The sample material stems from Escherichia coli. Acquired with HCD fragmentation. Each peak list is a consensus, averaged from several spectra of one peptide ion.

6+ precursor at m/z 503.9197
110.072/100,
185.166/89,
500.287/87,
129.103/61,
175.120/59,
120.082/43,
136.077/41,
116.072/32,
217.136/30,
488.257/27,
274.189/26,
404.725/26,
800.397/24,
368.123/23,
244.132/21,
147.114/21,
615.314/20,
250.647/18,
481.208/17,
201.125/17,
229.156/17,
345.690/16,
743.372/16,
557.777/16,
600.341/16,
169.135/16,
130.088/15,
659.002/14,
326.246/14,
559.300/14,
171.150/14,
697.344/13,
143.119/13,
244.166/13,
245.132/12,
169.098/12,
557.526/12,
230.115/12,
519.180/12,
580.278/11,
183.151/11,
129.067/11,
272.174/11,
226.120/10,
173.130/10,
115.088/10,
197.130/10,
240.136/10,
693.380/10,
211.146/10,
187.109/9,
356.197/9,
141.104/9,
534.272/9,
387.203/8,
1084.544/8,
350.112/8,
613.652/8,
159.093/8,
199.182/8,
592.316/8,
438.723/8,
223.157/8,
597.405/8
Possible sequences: {"DDHLVVLHDHYLDRVTDVADRFPDR": "high, 90%"}
Modified residues: none
Calculated monoisotopic mass: 3017.4744 Da
Explained intensity: 31%
Backbone bonds with an ion: 11 of 24
Residues whose order the peaks leave open: D1-H3, V6-H8, H10-D17, A19-D20, P23-D24
Peaks accounted for:
110.072/100 = imm. H,
185.166/89 = ?,
500.287/87 = ?,
129.103/61 = ?,
175.120/59 = y1,
120.082/43 = imm. F,
136.077/41 = imm. Y,
116.072/32 = ?,
217.136/30 = ?,
488.257/27 = y8^2+,
274.189/26 = ?,
404.725/26 = ?,
800.397/24 = ?,
368.123/23 = b3,
244.132/21 = ?,
147.114/21 = ?,
615.314/20 = ?,
250.647/18 = ?,
481.208/17 = b4,
201.125/17 = ?,
229.156/17 = ?,
345.690/16 = y5^2+,
743.372/16 = ?,
557.777/16 = ?,
600.341/16 = ?,
169.135/16 = ?,
130.088/15 = ?,
659.002/14 = y16^3+,
326.246/14 = ?,
559.300/14 = ?,
171.150/14 = ?,
697.344/13 = y17^3+,
143.119/13 = ?,
244.166/13 = ?,
245.132/12 = ?,
169.098/12 = ?,
557.526/12 = ?,
230.115/12 = ?,
519.180/12 = ?,
580.278/11 = b5,
183.151/11 = ?,
129.067/11 = ?,
272.174/11 = ?,
226.120/10 = ?,
173.130/10 = ?,
115.088/10 = ?,
197.130/10 = ?,
240.136/10 = ?,
693.380/10 = ?,
211.146/10 = ?,
187.109/9 = ?,
356.197/9 = ?,
141.104/9 = ?,
534.272/9 = y4,
387.203/8 = y3,
1084.544/8 = ?,
350.112/8 = b3-18,
613.652/8 = ?,
159.093/8 = ?,
199.182/8 = ?,
592.316/8 = ?,
438.723/8 = y7^2+,
223.157/8 = ?,
597.405/8 = ?